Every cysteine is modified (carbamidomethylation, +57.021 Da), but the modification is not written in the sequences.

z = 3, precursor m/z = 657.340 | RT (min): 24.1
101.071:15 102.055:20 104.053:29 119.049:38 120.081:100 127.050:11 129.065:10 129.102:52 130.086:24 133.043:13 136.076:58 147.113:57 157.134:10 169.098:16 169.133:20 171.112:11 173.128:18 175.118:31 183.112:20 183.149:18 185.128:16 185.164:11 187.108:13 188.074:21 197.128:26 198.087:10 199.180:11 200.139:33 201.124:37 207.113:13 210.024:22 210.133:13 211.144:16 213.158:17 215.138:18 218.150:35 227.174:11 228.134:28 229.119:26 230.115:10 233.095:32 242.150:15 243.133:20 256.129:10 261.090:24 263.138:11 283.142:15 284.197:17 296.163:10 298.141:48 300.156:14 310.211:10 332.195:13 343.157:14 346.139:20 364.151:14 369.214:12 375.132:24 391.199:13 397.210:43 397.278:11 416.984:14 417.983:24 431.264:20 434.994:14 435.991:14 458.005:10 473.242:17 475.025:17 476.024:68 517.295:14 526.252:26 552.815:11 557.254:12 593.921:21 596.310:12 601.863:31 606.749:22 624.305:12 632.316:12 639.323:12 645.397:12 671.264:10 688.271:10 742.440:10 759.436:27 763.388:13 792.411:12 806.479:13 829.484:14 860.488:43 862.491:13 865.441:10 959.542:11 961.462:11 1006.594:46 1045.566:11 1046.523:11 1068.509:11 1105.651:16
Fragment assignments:
m/z 101.071: immonium Q
m/z 102.055: immonium E
m/z 120.081: immonium F
m/z 129.102: y1-H2O
m/z 130.086: y1-NH3
m/z 133.043: immonium C(cam)
m/z 147.113: y1
m/z 200.139: y2-H2O
m/z 201.124: y2-NH3
m/z 207.113: a2
m/z 218.150: y2
m/z 332.195: y3
m/z 346.139: b3-H2O
m/z 364.151: b3
m/z 431.264: y4
m/z 596.310: a5
m/z 624.305: b5
m/z 645.397: y6
m/z 759.436: y7
m/z 860.488: y8
m/z 959.542: y9
Peptide call: FSEFLVQCVTNTLVNAK
Assignment confidence: 0.99
Could also be: none found
Formula: C88H140N22O27S | Share of listed intensity explained: 29% | Cleavages seen: 10 of 16 | Taxon: Vibrio cholerae | Observed mass: 1968.998 Da

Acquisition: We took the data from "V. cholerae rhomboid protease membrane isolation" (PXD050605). Organism(s): Vibrio cholerae O1 biovar El Tor str. N16961. Membrane fractions of Vibrio cholerae wild type, a glpG deletion mutant and an rssP insertion mutant were compared by label-free proteomics. The aim was to find proteins that need the rhomboid proteases GlpG or RssP for membrane localization. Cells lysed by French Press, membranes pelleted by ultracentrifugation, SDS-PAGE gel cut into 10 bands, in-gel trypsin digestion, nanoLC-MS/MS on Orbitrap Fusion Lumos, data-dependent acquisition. The sample was digested using trypsin. For these measurements the instrument was Orbitrap Fusion Lumos.